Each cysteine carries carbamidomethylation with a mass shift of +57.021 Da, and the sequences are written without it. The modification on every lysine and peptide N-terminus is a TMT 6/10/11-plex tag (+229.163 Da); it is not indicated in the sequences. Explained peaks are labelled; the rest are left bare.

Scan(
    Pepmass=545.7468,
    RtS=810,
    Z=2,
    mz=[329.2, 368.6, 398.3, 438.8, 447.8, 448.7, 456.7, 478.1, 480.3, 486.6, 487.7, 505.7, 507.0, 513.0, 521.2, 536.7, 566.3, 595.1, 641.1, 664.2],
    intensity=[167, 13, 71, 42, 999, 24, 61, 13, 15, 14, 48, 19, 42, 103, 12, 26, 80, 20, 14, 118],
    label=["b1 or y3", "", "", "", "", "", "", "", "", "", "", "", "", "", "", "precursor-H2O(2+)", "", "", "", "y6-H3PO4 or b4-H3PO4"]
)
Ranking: {"VS[+79.9663]VS[+79.9663]PGR": 0.99}
PTMs: phosphorylation on S2 and phosphorylation on S4; Elemental formula: C37[13C]4H74N11[15N]O18P2; Theoretical neutral mass: 1089.4824 Da; Precursor mass error: -3.1 ppm; Backbone bonds with an ion: 0 of 6; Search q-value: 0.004; From protein: Serine/arginine repetitive matrix protein 1 (SRRM1, Q8IYB3); Protein positions: 428-434; Organism: Homo sapiens; Residues whose order the peaks leave open: V1-R7

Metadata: Species: Homo sapiens. The study examines how short (3 h) amino acid withdrawal remodels the phosphoproteome of cytosolic and nuclear fractions of HEK293T cells. Fractionated samples from fed and starved cells were combined by TMT labelling, enriched for phosphopeptides and split into high-pH fractions. Sample details: strain: HEK293T; material: cells; extract: phosphopeptide enrichment (Fe-NTA); fraction: 2. The proteins underwent trypsin digestion. Tandem mass spectra were obtained on Orbitrap Fusion Lumos by means of CID fragmentation. Fragment masses are of low resolution, good to about 0.5 m/z.